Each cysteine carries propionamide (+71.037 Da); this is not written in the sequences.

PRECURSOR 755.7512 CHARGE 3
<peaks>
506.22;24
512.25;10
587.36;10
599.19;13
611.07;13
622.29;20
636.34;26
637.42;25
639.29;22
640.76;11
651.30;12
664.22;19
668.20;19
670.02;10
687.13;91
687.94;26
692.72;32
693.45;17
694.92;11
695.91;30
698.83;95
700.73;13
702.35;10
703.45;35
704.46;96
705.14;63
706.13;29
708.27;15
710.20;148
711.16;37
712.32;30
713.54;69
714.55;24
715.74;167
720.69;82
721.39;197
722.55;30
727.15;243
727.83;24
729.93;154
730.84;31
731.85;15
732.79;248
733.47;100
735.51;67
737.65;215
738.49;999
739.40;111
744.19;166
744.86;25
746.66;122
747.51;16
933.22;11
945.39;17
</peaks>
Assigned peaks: no assignments
Matches: unassigned

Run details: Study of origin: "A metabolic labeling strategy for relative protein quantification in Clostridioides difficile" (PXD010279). The biological material was derived from Clostridioides difficile 630. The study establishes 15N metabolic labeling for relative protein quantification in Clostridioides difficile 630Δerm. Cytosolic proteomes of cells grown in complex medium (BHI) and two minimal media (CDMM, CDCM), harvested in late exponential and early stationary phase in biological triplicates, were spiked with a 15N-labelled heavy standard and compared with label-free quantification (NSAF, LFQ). Protein cleavage by trypsin. Acquisition details: instrument LTQ Orbitrap Velos, fragmentation CID. Low-resolution MS/MS; allow 0.5 m/z on fragment masses.